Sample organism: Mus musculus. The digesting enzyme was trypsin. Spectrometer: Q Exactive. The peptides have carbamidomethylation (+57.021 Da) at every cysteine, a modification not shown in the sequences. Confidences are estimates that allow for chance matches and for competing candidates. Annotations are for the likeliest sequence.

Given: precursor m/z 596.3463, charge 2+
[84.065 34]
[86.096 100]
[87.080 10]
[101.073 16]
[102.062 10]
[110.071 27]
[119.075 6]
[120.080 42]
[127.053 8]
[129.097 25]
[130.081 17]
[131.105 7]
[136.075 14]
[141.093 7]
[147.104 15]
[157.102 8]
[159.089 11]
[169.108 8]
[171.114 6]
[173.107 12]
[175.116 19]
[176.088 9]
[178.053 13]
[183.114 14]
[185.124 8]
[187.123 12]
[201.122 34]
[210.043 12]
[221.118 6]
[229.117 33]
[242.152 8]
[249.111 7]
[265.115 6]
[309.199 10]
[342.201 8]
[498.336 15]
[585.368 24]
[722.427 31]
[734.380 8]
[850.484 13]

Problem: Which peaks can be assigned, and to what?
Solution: y1 +R (175.116); y4 +PLL (498.336); y5 +S (585.368); y6 +H (722.427); y7 +Q (850.484); b2 +DL (229.117); b3 +L (342.201); a2 (201.122); immonium L/I (86.096); immonium H (110.071)

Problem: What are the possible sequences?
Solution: DLLQHSPLLR - firm

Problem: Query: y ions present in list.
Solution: y1, y4, y5, y6 and y7.

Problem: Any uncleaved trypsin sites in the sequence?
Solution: Count: 0.

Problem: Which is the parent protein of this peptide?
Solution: Leucine-rich repeat and transmembrane domain-containing protein 2 (Lrtm2, Q8BGX3), residues 134 to 143.

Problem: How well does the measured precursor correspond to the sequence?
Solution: Theory gives m/z 596.3459; the error is then +0.7 ppm.